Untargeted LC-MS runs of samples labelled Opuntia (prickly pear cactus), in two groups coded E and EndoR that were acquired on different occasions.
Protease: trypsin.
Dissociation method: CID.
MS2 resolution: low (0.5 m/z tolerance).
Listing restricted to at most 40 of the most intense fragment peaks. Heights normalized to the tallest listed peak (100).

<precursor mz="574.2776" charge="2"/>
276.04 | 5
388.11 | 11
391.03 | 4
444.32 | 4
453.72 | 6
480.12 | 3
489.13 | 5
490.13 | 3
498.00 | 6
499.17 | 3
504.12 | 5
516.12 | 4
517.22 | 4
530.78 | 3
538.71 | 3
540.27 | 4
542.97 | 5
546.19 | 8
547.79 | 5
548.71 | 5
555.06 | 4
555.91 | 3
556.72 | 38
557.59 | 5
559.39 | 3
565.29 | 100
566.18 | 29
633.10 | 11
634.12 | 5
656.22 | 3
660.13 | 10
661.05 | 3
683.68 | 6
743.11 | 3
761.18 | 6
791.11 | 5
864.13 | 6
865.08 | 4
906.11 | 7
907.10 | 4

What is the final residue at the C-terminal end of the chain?
Lysine, symbol K.

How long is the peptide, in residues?
Length: 10 residues.

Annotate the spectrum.
276.04 -> y2, 391.03 -> y3, 498.00 -> b5-NH3, 499.17 -> b5-NH3+i, 504.12 -> y4, 565.29 -> precursor-H2O²⁺, 633.10 -> y5, 634.12 -> y5+i, 791.11 -> y7, 906.11 -> y8, 907.10 -> y8+i

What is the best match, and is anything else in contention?
QIDGTELDEK
Reliability: 98%

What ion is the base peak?
The peak at m/z 565.29 is the ion precursor-H2O²⁺, which here means the whole peptide after loss of water.

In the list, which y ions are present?
y2, y3, y4, y5, y7 and y8.